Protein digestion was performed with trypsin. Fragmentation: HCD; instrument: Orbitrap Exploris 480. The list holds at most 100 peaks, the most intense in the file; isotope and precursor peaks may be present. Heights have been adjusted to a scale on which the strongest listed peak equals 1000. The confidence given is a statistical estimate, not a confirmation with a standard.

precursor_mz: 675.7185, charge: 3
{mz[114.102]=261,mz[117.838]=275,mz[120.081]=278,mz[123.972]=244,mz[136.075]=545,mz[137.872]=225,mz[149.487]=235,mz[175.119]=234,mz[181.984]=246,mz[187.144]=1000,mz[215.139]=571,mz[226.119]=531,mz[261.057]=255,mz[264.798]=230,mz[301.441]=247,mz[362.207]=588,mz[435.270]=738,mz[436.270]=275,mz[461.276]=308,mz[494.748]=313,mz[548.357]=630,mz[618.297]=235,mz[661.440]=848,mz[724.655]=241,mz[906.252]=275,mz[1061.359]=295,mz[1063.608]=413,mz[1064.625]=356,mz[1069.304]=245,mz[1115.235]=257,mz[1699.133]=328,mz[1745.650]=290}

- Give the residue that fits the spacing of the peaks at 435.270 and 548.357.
  For a gap of 113.087, the match is leucine or isoleucine (L/I), with residue mass 113.084.

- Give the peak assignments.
  175.119 y1+ +R | 435.270 y3+ +FI | 548.357 y4+ +I | 661.440 y5+ +L | 1063.608 y9+ | 215.139 b2+ +TL | 362.207 b3+ +F | 461.276 b4+ +V | 187.144 a2+ | 226.119 internal PQ | 120.081 immonium F | 136.075 immonium Y | 436.270 y3+ isotope

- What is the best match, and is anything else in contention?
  {"TLFVPQYLDSSLLIFIR": 0.99}

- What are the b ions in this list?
  b2, b3 and b4.

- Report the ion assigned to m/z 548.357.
  The m/z 548.357 peak is y4+, meaning the last 4 residues (IFIR), charge 1+.

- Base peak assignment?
  m/z 187.144 represents a2+, namely the first 2 residues (TL), charge 1+, minus CO.

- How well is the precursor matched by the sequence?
  The calculated m/z is 675.7188, so the error is -0.5 ppm.